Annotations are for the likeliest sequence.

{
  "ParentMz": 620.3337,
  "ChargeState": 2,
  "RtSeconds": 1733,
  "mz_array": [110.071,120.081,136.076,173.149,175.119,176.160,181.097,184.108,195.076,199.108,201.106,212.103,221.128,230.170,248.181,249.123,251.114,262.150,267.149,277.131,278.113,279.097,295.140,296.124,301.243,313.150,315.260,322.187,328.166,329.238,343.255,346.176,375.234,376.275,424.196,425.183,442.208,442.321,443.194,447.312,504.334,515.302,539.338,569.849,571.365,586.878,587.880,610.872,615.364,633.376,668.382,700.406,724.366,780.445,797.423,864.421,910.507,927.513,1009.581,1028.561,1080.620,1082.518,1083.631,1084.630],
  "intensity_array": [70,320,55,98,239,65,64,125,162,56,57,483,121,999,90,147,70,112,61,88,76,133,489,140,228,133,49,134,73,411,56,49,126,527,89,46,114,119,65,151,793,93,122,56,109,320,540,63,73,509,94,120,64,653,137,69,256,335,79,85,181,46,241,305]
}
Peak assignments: y1 +K[TMT6plex] 376.275 | y2 +A 447.312 | y3 +G 504.334 | y4 +E 633.376 | y5 +F 780.445 | y6 +F 927.513 | y7 +T 1028.561 | b2 +NP 212.103 | b3 +T 313.150 | y4-18 615.364 | b2-17 195.076 | b3-18 295.140 | b3-17 296.124 | b4-18 442.208 | b4-17 443.194 | a2 184.108 | int. PT-18 181.097 | int. PT 199.108 | int. TF-28 221.128 | int. TF 249.123 | int. PTF-18 328.166 | int. PTF 346.176 | Imm-F 120.081 | tag ion 230.170
Candidate peptides:
  NPTFFEGAK[TMT6plex], probability 0.99
PTMs: a TMT 6/10/11-plex tag on K9
Elemental formula: C55[13C]4H87N12[15N]O16
Calculated mass: 1238.6498 Da
Precursor error: +2.4 ppm
Matched intensity: 55%
Bonds covered: 7 of 8
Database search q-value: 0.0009
Neutral mass: 1238.653 Da
Residues whose order the peaks leave open: N1-P2

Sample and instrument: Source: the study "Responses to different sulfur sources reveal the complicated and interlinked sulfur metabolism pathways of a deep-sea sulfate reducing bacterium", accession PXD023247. The specimen is from Oceanidesulfovibrio marinus. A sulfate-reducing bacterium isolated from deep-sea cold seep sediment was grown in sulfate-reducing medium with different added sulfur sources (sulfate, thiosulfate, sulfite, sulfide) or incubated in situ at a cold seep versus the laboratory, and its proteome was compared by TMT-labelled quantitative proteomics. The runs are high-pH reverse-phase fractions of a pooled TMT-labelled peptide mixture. Experimental condition: run type: fraction series; strain: CS1; material: cells. Enzyme used for proteolysis: trypsin. Acquisition: HCD on Q Exactive Plus.